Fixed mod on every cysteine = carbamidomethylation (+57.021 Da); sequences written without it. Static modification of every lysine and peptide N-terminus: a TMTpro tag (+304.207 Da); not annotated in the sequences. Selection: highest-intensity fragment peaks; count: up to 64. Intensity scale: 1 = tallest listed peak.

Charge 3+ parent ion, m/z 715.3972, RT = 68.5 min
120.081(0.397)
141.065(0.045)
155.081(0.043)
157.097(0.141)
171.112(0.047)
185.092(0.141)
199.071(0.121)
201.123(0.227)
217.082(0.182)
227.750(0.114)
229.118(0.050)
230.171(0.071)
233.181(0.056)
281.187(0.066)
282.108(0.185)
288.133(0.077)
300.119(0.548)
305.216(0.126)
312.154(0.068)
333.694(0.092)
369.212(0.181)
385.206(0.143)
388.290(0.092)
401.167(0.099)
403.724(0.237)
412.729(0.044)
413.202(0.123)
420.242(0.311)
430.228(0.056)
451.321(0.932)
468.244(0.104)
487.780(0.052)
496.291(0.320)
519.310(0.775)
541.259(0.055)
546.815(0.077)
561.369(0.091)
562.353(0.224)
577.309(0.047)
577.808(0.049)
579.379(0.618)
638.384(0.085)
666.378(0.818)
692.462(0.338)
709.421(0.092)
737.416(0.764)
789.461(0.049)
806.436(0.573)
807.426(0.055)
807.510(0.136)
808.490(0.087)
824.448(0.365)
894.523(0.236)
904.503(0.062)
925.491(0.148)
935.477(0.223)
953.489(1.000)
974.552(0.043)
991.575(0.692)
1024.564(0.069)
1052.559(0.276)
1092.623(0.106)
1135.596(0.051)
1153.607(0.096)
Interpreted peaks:
  451.321 y1
  579.379 y2
  692.462 y3
  894.523 y5
  991.575 y6
  496.291 y6(2+)
  1092.623 y7
  546.815 y7(2+)
  420.242 b1
  519.310 b2
  666.378 b3
  737.416 b4
  824.448 b5
  953.489 b6
  1052.559 b7
  1153.607 b8
  561.369 y2-H2O
  562.353 y2-NH3
  974.552 y6-NH3
  487.780 y6-NH3(2+)
  806.436 b5-H2O
  935.477 b6-H2O
  1135.596 b8-H2O
  638.384 a3
  709.421 a4
  925.491 a6
  1024.564 a7
  157.097 int PS-CO
  185.092 int PS
  199.071 int SE-H2O
  201.123 int VT
  217.082 int SE
  229.118 int EV
  282.108 int PSD-H2O
  300.119 int PSD
  385.206 int VTPS
  401.167 int TPSD
  413.202 int PSDL
  541.259 int PSDLQ
  120.081 Imm-F
  305.216 cleaved tag
Possible sequences:
#1 DVFASEVTPSDLQK (almost certain, 99%)
Mods: only the fixed ones
Molecular formula: C83[13C]14H156N18[15N]4O31
Theoretical neutral mass: 2143.1658 Da
Explained intensity: 86%
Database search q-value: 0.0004
Protein: Protein ELYS (AHCTF1, Q8WYP5)
Position in protein: 1362-1375
Precursor neutral mass: 2143.170 Da

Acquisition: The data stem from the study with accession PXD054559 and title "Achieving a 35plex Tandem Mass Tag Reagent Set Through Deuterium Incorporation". Species: Homo sapiens. The sample: material: cells. Protease: trypsin. These are HCD spectra.